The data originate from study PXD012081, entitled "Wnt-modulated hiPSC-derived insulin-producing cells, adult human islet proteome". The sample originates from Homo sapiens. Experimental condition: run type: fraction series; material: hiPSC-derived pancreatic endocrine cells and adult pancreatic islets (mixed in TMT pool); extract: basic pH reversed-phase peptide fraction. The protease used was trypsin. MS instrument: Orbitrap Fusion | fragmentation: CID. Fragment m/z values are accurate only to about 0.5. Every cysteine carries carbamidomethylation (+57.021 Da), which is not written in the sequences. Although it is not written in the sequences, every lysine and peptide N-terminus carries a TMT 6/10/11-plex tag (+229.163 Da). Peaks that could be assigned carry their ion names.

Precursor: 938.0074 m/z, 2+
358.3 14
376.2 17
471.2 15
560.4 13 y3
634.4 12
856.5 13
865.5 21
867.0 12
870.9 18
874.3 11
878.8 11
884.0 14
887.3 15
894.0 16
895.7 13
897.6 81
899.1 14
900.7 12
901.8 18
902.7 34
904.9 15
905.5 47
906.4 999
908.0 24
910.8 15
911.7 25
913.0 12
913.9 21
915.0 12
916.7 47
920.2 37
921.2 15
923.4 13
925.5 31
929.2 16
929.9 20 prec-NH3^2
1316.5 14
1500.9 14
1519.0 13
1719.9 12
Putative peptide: QLYM[Oxidation]NYQEALK, highly likely, 90%
Modified residues: oxidation on M4
Calculated mass: 1874.0014 Da
Error: -0.6 ppm
Protein match: Ras-associated and pleckstrin homology domains-containing protein 1 (RAPH1, Q70E73)
Protein positions: 508-518
Protein's organism: Homo sapiens
Observed mass: 1874.000 Da
Residues whose order the peaks leave open: Q1-E8, A9-K11